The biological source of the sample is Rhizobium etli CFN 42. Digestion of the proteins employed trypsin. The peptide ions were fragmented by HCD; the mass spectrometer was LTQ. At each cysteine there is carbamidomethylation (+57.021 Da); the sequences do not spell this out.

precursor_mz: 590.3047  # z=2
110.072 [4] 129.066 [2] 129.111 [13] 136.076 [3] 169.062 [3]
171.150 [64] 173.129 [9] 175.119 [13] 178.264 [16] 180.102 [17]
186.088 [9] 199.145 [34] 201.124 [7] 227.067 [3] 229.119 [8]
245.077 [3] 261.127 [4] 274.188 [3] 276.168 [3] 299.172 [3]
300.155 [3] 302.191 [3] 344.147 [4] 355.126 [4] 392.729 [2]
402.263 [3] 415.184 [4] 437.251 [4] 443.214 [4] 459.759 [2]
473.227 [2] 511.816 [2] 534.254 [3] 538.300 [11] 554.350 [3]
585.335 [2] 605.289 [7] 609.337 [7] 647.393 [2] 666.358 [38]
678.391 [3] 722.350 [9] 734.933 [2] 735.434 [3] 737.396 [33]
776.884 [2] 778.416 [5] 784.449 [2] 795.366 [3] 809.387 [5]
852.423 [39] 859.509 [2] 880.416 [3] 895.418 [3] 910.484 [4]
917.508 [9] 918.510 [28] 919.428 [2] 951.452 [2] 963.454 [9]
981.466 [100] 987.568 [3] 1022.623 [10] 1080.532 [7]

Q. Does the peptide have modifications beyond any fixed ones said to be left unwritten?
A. The answer is no.

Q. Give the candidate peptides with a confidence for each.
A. VVEDAGATYVR 0.99

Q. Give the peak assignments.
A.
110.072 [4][?] 129.066 [2][int. AG] 129.111 [13][?] 136.076 [3][immonium Y] 169.062 [3][?]
171.150 [64][a2] 173.129 [9][?] 175.119 [13][y1] 178.264 [16][?] 180.102 [17][?]
186.088 [9][?] 199.145 [34][b2] 201.124 [7][int. VE-CO] 227.067 [3][int. ED-H2O] 229.119 [8][int. VE]
245.077 [3][int. ED] 261.127 [4][?] 274.188 [3][y2] 276.168 [3][?] 299.172 [3][?]
300.155 [3][?] 302.191 [3][?] 344.147 [4][int. VED] 355.126 [4][?] 392.729 [2][?]
402.263 [3][?] 415.184 [4][int. VEDA] 437.251 [4][y3] 443.214 [4][b4] 459.759 [2][?]
473.227 [2][?] 511.816 [2][?] 534.254 [3][?] 538.300 [11][y4] 554.350 [3][?]
585.335 [2][?] 605.289 [7][?] 609.337 [7][y5] 647.393 [2][?] 666.358 [38][y6]
678.391 [3][?] 722.350 [9][?] 734.933 [2][?] 735.434 [3][?] 737.396 [33][y7]
776.884 [2][?] 778.416 [5][?] 784.449 [2][?] 795.366 [3][?] 809.387 [5][?]
852.423 [39][y8] 859.509 [2][?] 880.416 [3][?] 895.418 [3][?] 910.484 [4][?]
917.508 [9][?] 918.510 [28][?] 919.428 [2][?] 951.452 [2][?] 963.454 [9][y9-H2O]
981.466 [100][y9] 987.568 [3][?] 1022.623 [10][?] 1080.532 [7][y10]

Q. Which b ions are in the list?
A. b2 and b4.

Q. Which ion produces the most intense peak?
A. Assignment for m/z 981.466: y9, i.e. the last 9 residues (EDAGATYVR), charge 1+.

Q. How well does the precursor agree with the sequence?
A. Using the theoretical m/z of 590.3039, one obtains an error of +1.4 ppm.

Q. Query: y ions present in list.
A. y1, y2, y3, y4, y5, y6, y7, y8, y9 and y10.